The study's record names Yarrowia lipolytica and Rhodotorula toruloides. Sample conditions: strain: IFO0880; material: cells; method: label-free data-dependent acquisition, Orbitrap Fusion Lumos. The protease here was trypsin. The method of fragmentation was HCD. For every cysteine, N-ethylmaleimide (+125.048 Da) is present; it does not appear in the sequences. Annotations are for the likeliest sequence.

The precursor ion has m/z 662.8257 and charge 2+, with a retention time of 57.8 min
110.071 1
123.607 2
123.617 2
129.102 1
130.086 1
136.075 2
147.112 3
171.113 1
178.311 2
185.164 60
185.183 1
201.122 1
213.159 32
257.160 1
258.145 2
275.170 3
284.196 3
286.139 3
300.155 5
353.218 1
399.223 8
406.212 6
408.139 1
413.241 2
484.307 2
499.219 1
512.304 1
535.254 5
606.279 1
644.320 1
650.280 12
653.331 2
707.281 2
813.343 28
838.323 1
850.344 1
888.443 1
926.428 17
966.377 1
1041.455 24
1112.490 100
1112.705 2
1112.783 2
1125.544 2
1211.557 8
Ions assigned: 129.10 = y1-H2O, 130.09 = y1-NH3, 136.08 = Y immonium, 147.11 = y1, 171.11 = internal VA, 185.16 = a2, 213.16 = b2, 257.16 = y2-H2O, 258.15 = y2-NH3, 275.17 = y2, 284.20 = b3, 286.14 = internal VAD, 300.16 = internal ADL, 399.22 = b4, 406.21 = y3, 408.14 = internal YDE, 512.30 = b5, 535.25 = y4, 606.28 = y10²⁺, 650.28 = y5, 813.34 = y6, 926.43 = y7, 1041.46 = y8, 1112.49 = y9, 1211.56 = y10
First choice: LVADLYDEMQK 99%
Mods: none
Chemical formula: C58H93N13O20S
Monoisotopic mass: 1323.6381 Da